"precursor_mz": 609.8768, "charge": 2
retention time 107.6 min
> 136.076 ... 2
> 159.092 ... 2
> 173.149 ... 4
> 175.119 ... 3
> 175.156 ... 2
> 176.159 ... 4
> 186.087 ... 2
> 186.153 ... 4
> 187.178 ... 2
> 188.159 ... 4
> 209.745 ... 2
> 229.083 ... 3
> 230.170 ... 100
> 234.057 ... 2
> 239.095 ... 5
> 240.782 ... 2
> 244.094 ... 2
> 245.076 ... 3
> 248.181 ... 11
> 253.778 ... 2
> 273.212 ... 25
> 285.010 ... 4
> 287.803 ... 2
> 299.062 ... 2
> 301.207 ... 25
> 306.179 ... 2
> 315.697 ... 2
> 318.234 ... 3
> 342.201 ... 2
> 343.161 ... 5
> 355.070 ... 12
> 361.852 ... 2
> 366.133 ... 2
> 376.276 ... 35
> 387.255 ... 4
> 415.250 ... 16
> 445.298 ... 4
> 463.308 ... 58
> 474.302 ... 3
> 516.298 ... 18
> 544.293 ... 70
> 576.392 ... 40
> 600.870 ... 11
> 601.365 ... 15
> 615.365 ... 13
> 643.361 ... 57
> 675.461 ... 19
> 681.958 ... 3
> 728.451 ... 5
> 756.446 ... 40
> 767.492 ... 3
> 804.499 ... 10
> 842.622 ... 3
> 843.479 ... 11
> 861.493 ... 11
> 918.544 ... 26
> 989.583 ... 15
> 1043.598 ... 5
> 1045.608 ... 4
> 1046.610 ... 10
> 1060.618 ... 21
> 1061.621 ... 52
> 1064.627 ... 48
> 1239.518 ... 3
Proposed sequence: [TMT6plex]-ANEVISK[TMT6plex] 0.99
Mods: a TMT 6/10/11-plex tag on the N-terminus and a TMT 6/10/11-plex tag on K7 | Formula: C48[13C]8H97N11[15N]2O16 | Error: +0.4 ppm | Share of listed intensity explained: 69% | Organism: Homo sapiens
Peak identities: intact tag 230.17, int(NE) 244.09, a1 273.21, b1 301.21, int(EVI) 342.20, int(NEV) 343.16, y1 376.28, a2 387.26, b2 415.25, y2-H2O 445.30, y2 463.31, a3 516.30, b3 544.29, y3 576.39, p-H2O++ 600.87, p-NH3++ 601.37, a4 615.37, b4 643.36, y4 675.46, a5 728.45, b5 756.45, y5 804.50, b6 843.48, y6 918.54

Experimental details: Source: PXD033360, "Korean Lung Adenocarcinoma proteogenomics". Material from Homo sapiens was analysed. Sample details: material: lung tissue; clinical group: never-smoker lung adenocarcinoma without EGFR or ALK alteration; extract: tryptic peptides, high-pH reversed-phase fraction, global proteome; fraction: 19. Digestion protease: trypsin. Acquisition: HCD on Q Exactive.